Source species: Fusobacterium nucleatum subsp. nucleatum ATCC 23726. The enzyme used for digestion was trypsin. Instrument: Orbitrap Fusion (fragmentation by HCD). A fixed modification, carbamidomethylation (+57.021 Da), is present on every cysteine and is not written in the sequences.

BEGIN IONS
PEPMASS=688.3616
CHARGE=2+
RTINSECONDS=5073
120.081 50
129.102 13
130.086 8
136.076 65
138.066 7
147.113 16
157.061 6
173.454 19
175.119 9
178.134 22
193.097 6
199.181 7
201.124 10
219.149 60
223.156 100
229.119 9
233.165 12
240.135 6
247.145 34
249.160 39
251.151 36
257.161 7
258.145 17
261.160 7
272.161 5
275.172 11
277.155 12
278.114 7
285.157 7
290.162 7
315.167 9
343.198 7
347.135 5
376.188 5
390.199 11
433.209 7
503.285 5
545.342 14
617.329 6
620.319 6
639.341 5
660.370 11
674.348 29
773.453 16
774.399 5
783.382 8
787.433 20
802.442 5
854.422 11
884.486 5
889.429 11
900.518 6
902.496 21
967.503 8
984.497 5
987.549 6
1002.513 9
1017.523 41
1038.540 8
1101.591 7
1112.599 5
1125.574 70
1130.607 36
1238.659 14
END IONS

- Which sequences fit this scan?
  HISALAYLNMSR
Probability correct: 99%

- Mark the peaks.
  223.156: a2
1125.574: y10
136.076: Y immonium
251.151: b2
1238.659: y11
854.422: y7
175.119: y1
967.503: y8
783.382: y6
1038.540: y9
343.198: internal SALA
620.319: y5
272.161: internal ISA
Probable second peptide in the scan: VFLDEIDRIEK (2+, m/z 688.88): y1 147.113, b2 247.145, y4 545.342, y5 660.370, y6 773.453, y7 902.496, y8 1017.523, b9 1101.591, y9 1130.607